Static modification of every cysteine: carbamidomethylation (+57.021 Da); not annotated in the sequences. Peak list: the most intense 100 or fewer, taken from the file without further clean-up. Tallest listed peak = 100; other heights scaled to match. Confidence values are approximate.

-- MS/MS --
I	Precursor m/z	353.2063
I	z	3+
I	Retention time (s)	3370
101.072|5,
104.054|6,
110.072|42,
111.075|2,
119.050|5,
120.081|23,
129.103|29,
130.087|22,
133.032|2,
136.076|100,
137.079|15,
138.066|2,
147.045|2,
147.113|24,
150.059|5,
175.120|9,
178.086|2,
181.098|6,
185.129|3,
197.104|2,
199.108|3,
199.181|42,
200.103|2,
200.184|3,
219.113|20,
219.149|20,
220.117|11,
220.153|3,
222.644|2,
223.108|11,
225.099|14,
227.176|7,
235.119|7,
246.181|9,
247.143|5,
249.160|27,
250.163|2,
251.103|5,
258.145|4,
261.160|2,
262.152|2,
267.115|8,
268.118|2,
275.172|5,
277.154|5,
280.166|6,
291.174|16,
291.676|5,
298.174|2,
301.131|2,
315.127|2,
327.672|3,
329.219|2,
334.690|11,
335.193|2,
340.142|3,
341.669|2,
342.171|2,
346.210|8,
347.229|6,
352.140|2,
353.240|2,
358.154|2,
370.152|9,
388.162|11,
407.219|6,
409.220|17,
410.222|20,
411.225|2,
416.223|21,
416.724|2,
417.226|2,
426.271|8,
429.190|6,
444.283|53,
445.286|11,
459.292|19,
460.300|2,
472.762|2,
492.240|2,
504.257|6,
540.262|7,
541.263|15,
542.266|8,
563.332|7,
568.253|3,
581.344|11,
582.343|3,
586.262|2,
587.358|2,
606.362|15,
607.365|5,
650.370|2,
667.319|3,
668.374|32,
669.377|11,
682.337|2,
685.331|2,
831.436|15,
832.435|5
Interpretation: LLYSHPTVK 99%
Chemical formula: C50H80N12O13
Calculated mass: 1056.5968 Da
Precursor error: +0.3 ppm
Share of listed intensity explained: 67%
Bonds covered: 8 of 8
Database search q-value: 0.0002
Measured neutral mass: 1056.597 Da
Order not shown by the fragments: none
Annotated peaks:
| m/z | ion |
|---|---|
| 110.072 | H immonium |
| 111.075 | H immonium M+1 |
| 129.103 | y1-H2O |
| 130.087 | y1-NH3 |
| 136.076 | Y immonium |
| 137.079 | Y immonium M+1 |
| 147.113 | y1 |
| 181.098 | int. PT-H2O |
| 197.104 | int. SH-CO |
| 199.108 | int. PT |
| 199.181 | a2 |
| 200.184 | a2 M+1 |
| 222.644 | y4++ |
| 223.108 | int. YS-CO |
| 225.099 | int. SH |
| 227.176 | b2 |
| 235.119 | int. HP |
| 246.181 | y2 |
| 249.160 | int. LY-CO |
| 250.163 | int. LY-CO M+1 |
| 251.103 | int. YS |
| 277.154 | int. LY |
| 280.166 | int. PTV-H2O |
| 291.174 | y5++ |
| 291.676 | y5++ M+1 |
| 298.174 | int. PTV |
| 329.219 | y3-H2O |
| 334.690 | y6++ |
| 335.193 | y6++ M+1 |
| 347.229 | y3 |
| 370.152 | int. YSH-H2O |
| 388.162 | int. YSH |
| 407.219 | y7-H2O++ |
| 416.223 | y7++ |
| 416.724 | y7++ M+1 |
| 417.226 | y7++ M+2 |
| 426.271 | y4-H2O |
| 444.283 | y4 |
| 445.286 | y4 M+1 |
| 472.762 | y8++ |
| 563.332 | y5-H2O |
| 581.344 | y5 |
| 582.343 | y5 M+1 |
| 650.370 | y6-H2O |
| 668.374 | y6 |
| 669.377 | y6 M+1 |
| 831.436 | y7 |
| 832.435 | y7 M+1 |

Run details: Recorded for this sample: organism: Gallus gallus; fraction: high-pH fraction 7. The protease here was trypsin. Instrument: Q Exactive, HCD.